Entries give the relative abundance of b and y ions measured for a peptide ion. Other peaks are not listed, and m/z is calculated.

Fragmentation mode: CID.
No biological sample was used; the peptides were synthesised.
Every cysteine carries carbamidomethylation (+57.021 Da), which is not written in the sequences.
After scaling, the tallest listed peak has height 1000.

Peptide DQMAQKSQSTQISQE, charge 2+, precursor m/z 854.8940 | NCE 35
BEGIN PEAKS
244.09 28 b2
276.12 49 y2
363.15 315 y3
375.13 82 b3
395.18 3 b7^2
446.17 112 b4
459.21 28 b8^2
476.24 167 y4
502.73 3 b9^2
553.25 6 b10^2
568.28 5 y10^2
574.23 173 b5
604.29 205 y5
617.28 83 b11^2
632.31 16 y11^2
667.83 50 y12^2
673.82 251 b12^2
702.32 105 b6
705.34 190 y6
717.34 93 b13^2
733.35 209 y13^2
781.37 378 b14^2
789.36 142 b7
792.37 311 y7
797.38 66 y14^2
917.41 523 b8
920.43 109 y8
1004.45 260 b9
1007.46 308 y9
1105.49 351 b10
1135.56 262 y10
1233.55 389 b11
1263.62 156 y11
1334.65 119 y12
1346.64 1000 b12
1433.67 227 b13
1465.70 33 y13
1561.73 1 b14
END PEAKS

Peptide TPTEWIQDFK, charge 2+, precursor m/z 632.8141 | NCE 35
BEGIN PEAKS
199.11 96 b2
294.18 635 y2
300.16 34 b3
325.68 2 y5^2
409.21 215 y3
418.72 32 y6^2
429.20 204 b4
483.24 8 y7^2
533.76 180 y8^2
537.27 324 y4
582.29 867 y9^2
615.28 268 b5
650.35 405 y5
728.36 178 b6
836.43 1000 y6
856.42 97 b7
965.47 302 y7
971.45 770 b8
1066.52 449 y8
1118.52 68 b9
1163.57 18 y9
END PEAKS

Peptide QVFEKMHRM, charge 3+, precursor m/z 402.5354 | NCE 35
BEGIN PEAKS
150.06 6 y1
222.11 87 y3^2
228.13 27 b2
287.63 257 y4^2
306.16 51 y2
316.67 2 b5^2
351.68 285 y5^2
375.20 71 b3
416.20 157 y6^2
443.22 312 y3
450.72 13 b7^2
489.74 1000 y7^2
504.25 10 b4
528.77 180 b8^2
539.27 31 y8^2
574.26 170 y4
632.34 5 b5
702.35 8 y5
831.40 1 y6
900.44 1 b7
END PEAKS

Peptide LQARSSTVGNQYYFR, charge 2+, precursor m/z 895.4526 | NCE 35
BEGIN PEAKS
313.19 25 b3
322.19 108 y2
422.24 19 b8^2
469.29 259 b4
474.22 31 y7^2
485.25 186 y3
507.77 83 b10^2
523.76 32 y8^2
556.32 93 b5
571.80 74 b11^2
574.28 31 y9^2
617.80 54 y10^2
643.35 97 b6
648.31 288 y4
653.33 157 b12^2
661.31 83 y11^2
739.36 248 y12^2
744.40 212 b7
774.88 216 y13^2
776.37 196 y5
808.40 94 b14^2
843.47 350 b8
890.42 42 y6
900.49 65 b9
947.44 1000 y7
1014.53 196 b10
1046.51 453 y8
1142.59 303 b11
1147.55 309 y9
1234.59 483 y10
1305.65 332 b12
1321.62 849 y11
1468.72 252 b13
1615.79 365 b14
END PEAKS

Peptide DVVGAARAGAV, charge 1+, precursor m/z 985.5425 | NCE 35
BEGIN PEAKS
314.17 1 b3
317.18 1 y4
371.19 1 b4
442.23 9 b5
473.28 11 y5
513.27 13 b6
544.32 9 y6
615.36 13 y7
669.37 88 b7
672.38 20 y8
740.40 16 b8
771.45 76 y9
797.43 12 b9
868.46 62 b10
870.52 1000 y10
END PEAKS